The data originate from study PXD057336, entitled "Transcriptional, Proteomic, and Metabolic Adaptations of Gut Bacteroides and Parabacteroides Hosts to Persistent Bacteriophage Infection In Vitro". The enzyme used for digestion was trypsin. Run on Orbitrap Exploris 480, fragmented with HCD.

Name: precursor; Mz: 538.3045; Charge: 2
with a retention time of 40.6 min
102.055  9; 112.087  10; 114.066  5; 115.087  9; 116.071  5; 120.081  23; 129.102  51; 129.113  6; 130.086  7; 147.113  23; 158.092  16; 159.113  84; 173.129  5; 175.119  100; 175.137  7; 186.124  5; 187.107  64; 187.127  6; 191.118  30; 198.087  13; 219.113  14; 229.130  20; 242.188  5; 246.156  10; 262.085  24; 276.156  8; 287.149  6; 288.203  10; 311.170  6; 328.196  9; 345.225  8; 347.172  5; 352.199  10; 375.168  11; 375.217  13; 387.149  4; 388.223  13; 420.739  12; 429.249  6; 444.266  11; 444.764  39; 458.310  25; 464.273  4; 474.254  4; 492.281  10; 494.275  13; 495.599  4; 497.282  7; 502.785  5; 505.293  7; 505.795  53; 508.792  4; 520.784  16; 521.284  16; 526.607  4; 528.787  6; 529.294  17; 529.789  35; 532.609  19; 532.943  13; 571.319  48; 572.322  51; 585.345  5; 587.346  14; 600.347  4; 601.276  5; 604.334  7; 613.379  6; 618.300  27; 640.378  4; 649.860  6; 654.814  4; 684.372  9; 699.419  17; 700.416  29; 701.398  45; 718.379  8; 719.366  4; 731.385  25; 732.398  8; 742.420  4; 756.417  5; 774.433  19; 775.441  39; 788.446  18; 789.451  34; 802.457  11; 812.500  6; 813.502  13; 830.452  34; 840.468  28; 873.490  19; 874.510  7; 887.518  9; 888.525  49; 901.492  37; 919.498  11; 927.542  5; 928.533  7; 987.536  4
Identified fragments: 175.119 [y1], 246.156 [y2], 345.225 [y3], 458.310 [y4], 587.346 [y5], 701.398 [y6], 429.249 [y7^2+], 502.785 [y8^2+], 219.113 [b2], 375.217 [b3], 618.300 [b5], 731.385 [b6], 830.452 [b7], 901.492 [b8], 158.092 [y1-17], 229.130 [y2-17], 328.196 [y3-17], 684.372 [y6-17], 840.468 [y7-17], 420.739 [y7-17^2+], 987.536 [y8-17], 494.275 [y8-17^2+], 601.276 [b5-17], 191.118 [a2], 802.457 [a7], 873.490 [a8], 529.294 [prec-18^2+], 529.789 [prec-17^2+], 102.055 [immonium E], 112.087 [immonium R-17], 120.081 [immonium F], 129.113 [immonium R]
Candidate: AFRNEIVAR
Chance of being right: 99%
Not ruled out: none found
Modifications: none | Calculated monoisotopic mass: 1074.5934 Da | Mass error: +0.9 ppm | Intensity explained: 38% | Cleavages seen: 8 of 8 | Residues whose order the peaks leave open: none
Looks chimeric with: M(+15.99)NIKPLADR/2 at m/z 537.29, with 262.085 [b2], 375.168 [b3], 571.319 [y5], 699.419 [y6], 812.500 [y7]